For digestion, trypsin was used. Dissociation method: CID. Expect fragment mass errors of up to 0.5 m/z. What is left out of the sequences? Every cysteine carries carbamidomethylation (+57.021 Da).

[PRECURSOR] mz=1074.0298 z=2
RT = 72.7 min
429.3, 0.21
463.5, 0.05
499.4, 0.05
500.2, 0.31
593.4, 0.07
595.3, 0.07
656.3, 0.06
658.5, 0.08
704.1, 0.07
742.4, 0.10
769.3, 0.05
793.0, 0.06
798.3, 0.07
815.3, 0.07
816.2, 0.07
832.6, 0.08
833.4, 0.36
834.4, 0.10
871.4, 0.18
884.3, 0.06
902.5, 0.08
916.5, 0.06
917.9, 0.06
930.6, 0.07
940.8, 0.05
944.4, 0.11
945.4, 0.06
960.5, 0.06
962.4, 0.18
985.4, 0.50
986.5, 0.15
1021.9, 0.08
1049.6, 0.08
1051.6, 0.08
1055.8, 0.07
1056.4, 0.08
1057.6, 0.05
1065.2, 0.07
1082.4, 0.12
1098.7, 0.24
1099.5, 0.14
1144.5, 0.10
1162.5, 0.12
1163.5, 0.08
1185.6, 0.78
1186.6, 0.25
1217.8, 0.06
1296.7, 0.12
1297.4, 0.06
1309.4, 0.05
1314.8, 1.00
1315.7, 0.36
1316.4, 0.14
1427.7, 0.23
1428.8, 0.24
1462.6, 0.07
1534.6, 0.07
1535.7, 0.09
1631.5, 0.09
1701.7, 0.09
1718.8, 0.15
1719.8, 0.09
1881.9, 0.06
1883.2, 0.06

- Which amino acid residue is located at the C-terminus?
  The residue is lysine (K).

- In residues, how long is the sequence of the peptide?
  18 amino acid residues.

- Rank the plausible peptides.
  SDLEM[+15.9949]QIESLNEELAYLK[+6.0201]
P(correct): 99%

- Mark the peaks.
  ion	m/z
y3+	429.3
y4+	500.2
y10++	593.4
y5-H2O+	595.3
y6+	742.4
b7-H2O+	815.3
b7-NH3+	816.2
b7+	833.4
b7+ iso1	834.4
y7+	871.4
y15++	916.5
b8-H2O+	944.4
b8+	962.4
y8+	985.4
y8+ iso1	986.5
b9+	1049.6
p-H2O++	1065.2
y9+	1098.7
y9+ iso1	1099.5
b10-H2O+	1144.5
b10+	1162.5
b10+ iso1	1163.5
y10+	1185.6
y10+ iso1	1186.6
y11-H2O+	1296.7
y11+	1314.8
y11+ iso1	1315.7
y12+	1427.7
y12+ iso1	1428.8
b13+	1534.6
b15-NH3+	1701.7
b15+	1718.8
b15+ iso1	1719.8
b16+	1881.9

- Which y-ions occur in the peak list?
  y3, y4, y6, y7, y8, y9, y10, y11, y12 and y15.

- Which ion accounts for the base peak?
  m/z 1314.8 is identified as y11+, representing the last 11 residues (ESLNEELAYLK), charge 1+.

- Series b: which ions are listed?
  b7, b8, b9, b10, b13, b15 and b16.